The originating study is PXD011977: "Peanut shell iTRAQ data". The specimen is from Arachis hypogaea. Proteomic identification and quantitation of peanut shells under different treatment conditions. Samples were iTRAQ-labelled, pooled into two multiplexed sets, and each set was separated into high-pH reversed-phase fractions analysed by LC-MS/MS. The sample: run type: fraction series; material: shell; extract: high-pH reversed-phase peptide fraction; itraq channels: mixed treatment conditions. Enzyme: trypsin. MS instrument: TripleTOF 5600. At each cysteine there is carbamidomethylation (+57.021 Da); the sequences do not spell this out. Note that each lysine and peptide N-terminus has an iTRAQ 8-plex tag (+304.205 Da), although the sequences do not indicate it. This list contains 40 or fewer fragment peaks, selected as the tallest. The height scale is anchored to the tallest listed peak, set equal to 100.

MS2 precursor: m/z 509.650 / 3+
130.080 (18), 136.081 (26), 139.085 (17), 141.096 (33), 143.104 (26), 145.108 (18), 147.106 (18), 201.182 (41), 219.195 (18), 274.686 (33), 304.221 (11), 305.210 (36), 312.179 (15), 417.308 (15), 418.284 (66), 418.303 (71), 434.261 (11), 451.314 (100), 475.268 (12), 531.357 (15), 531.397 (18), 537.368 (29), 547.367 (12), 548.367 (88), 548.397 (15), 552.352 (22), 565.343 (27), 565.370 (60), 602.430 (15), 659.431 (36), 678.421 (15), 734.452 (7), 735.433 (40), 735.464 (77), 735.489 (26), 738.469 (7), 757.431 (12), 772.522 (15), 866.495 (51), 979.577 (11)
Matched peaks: y1 (451.31); y2 (548.37); b4 (735.46); b1 (418.30); b2 (565.37); b5 (866.50); tag ion (305.21); y2++ (274.69); a2 (537.37); b6 (979.58)
Candidate sequences:
- LFIGMLPK - 0.98
Molecular formula: C59[13C]14H123N15[15N]2O15S
Theoretical neutral mass: 1525.9516 Da
Intensity explained: 47%
Cleavages seen: 6 of 7
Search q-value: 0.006
Measured neutral mass: 1525.928 Da
Order not fixed by the main ion series: I3-G4